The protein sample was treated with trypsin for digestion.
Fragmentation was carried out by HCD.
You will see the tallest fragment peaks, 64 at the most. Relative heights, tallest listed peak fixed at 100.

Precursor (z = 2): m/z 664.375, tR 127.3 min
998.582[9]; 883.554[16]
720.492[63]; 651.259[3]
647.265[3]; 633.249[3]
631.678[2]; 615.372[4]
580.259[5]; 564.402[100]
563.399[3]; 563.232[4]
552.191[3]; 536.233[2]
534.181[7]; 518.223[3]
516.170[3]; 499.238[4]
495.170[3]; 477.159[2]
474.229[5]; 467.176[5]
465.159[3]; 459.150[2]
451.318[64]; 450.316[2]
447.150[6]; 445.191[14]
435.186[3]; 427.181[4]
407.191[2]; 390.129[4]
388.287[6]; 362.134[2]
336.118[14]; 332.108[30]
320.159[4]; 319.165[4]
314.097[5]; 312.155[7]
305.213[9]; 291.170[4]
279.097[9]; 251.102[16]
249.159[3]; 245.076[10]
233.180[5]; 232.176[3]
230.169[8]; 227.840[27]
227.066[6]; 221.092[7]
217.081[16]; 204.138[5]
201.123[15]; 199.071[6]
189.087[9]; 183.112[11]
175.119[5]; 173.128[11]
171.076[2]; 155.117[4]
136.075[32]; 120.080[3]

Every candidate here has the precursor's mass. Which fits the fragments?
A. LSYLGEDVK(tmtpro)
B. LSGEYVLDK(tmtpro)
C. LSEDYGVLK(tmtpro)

Best fit: C

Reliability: 0.99
Peak labels:
imm Y	136.075
a2	173.128
b2-H2O	183.112
internal-SE-CO	189.087
internal-SE-H2O	199.071
b2	201.123
internal-SE	217.081
internal-YG	221.092
internal-ED-H2O	227.066
internal-ED	245.076
internal-DY-CO	251.102
internal-DY	279.097
intact tag	305.213
b3-H2O	312.155
internal-SED-H2O	314.097
internal-YGV	320.159
internal-SED	332.108
internal-DYG	336.118
b4-H2O	427.181
internal-DYGV	435.186
b4	445.191
y1	451.318
internal-EDYG	465.159
internal-SEDY	495.170
y2	564.402
b6-H2O	647.265
y4	720.492
y5	883.554
y6	998.582